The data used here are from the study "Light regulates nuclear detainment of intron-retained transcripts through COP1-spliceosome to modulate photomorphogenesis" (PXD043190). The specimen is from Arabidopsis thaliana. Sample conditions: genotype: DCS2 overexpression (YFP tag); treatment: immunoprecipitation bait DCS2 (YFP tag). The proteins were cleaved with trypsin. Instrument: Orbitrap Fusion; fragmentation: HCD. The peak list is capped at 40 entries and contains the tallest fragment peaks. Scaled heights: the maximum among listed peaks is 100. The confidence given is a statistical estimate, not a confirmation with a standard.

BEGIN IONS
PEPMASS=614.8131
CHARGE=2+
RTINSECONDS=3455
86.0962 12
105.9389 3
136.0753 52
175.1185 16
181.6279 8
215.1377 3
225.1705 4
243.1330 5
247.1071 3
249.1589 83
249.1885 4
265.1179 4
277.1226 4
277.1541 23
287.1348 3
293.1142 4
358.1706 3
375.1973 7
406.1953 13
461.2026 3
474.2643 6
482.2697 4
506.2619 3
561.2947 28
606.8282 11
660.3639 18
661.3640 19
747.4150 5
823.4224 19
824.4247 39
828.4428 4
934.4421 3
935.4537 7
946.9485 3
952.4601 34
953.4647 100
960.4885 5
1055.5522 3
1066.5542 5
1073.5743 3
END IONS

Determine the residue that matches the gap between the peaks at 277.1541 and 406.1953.
The gap equals 129.0412 and corresponds to glutamate (E), which has a residue mass of 129.0426.

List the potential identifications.
YIEYVSVAER [almost certain, 99%]

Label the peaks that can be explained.
86.0962 = imm. L/I, 136.0753 = imm. Y, 175.1185 = y(1), 215.1377 = int. IE-CO, 243.1330 = int. IE, 249.1589 = a(2), 265.1179 = int. EY-CO, 277.1541 = b(2), 287.1348 = y(2)-NH3, 293.1142 = int. EY, 358.1706 = y(3)-NH3, 375.1973 = y(3), 406.1953 = b(3), 474.2643 = y(4), 561.2947 = y(5), 660.3639 = y(6), 823.4224 = y(7), 935.4537 = y(8)-NH3, 952.4601 = y(8)